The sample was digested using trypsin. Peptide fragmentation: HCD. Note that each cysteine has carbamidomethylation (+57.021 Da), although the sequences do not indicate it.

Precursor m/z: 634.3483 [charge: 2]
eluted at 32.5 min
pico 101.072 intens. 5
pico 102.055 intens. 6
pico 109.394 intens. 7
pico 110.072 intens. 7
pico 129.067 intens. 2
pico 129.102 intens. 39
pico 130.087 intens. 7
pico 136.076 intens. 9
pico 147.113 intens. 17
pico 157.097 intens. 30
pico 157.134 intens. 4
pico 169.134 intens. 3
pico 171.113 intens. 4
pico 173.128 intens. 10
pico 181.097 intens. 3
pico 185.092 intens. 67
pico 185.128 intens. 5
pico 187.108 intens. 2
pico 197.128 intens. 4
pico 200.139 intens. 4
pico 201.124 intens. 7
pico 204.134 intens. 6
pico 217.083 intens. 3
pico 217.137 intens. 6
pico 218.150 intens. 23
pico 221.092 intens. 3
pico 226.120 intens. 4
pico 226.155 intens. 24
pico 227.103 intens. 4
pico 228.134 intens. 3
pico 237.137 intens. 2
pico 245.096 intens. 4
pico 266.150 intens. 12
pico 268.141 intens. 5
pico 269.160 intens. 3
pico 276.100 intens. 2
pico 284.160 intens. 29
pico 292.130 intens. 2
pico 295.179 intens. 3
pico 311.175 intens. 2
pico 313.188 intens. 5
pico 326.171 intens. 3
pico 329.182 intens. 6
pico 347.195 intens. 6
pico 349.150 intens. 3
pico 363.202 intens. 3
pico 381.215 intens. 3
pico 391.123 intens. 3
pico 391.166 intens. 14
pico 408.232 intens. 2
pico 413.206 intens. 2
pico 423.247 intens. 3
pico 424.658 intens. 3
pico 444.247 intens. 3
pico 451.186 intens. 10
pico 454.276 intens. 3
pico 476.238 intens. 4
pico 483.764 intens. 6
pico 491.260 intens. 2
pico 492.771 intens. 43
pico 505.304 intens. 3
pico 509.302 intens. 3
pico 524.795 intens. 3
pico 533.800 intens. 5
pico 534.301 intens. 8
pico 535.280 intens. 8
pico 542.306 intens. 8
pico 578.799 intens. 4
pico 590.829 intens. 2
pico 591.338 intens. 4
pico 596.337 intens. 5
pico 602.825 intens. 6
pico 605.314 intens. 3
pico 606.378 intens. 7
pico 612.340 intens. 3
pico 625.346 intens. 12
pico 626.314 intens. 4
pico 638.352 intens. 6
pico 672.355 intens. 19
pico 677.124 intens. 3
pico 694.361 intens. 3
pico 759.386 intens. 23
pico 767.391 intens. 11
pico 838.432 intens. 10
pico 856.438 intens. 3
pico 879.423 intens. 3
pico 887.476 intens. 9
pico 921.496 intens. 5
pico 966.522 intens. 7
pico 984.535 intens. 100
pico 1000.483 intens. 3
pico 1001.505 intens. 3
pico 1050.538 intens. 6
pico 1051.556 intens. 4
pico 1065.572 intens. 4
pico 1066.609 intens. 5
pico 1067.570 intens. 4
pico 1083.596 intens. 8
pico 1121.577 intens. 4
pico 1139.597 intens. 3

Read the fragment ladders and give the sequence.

A precursor at m/z 634.3483 with charge 2+ means a neutral mass of 1266.682 Da.

The y-ion series, read from the C-terminus, with a start of 19.018 (water plus a proton):
y1 147.113: +128.095 = K
y2 218.150: +71.037 = A
y3 347.195: +129.045 = E
y4 476.238: +129.043 = E
y6 672.355: +196.117 = a gap that fits P + V (order open)
y7 759.386: +87.031 = S
y8 887.476: +128.090 = K
y9 984.535: +97.059 = P
y10 1083.596: +99.061 = V
Taking the last y ion from MH+ leaves 184.09 = a gap that fits P + S (order open)

Start at 1.007 (a proton) and follow the b series from the N-terminus:
b2 185.092: +184.085 = a gap that fits P + S (order open)
b3 284.160: +99.068 = V
b4 381.215: +97.055 = P
b5 509.302: +128.087 = K
b6 596.337: +87.035 = S
b? 921.496: +325.159 = a gap, left open
b? 1050.538: +129.042 = E
b? 1121.577: +71.039 = A
The gap from the last b ion to the whole peptide (MH+, less water) is 128.10, which corresponds to K

Combined: [184.085 Da]VPKS[196.117 Da]EEAK. These steps give only the mass of each gap.

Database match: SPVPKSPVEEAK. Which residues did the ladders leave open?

- SP: calculated 184.085, observed 184.085
- PV: calculated 196.121, observed 196.117
The whole peptide comes to 1266.682 Da, against 1266.682 measured.

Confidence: confident
Explained peaks: 102.06 [immonium E], 129.10 [y1-18], 130.09 [y1-17], 147.11 [y1], 157.10 [a2], 169.13 [internal PV-28], 185.09 [b2], 197.13 [internal PV], 200.14 [y2-18], 201.12 [y2-17], 218.15 [y2], 226.16 [internal PK], 266.15 [b3-18], 284.16 [b3], 313.19 [internal PKS], 326.17 [internal PVE], 329.18 [y3-18], 347.20 [y3], 363.20 [b4-18], 381.22 [b4], 444.25 [y8(2+)], 476.24 [y4], 483.76 [y9-18(2+)], 492.77 [y9(2+)], 509.30 [b5], 533.80 [y10-17(2+)], 542.31 [y10(2+)], 590.83 [y11(2+)], 596.34 [b6], 625.35 [parent-18(2+)], 638.35 [internal PKSPVE], 672.36 [y6], 759.39 [y7], 887.48 [y8], 921.50 [b9], 966.52 [y9-18], 984.54 [y9], 1050.54 [b10], 1083.60 [y10], 1121.58 [b11]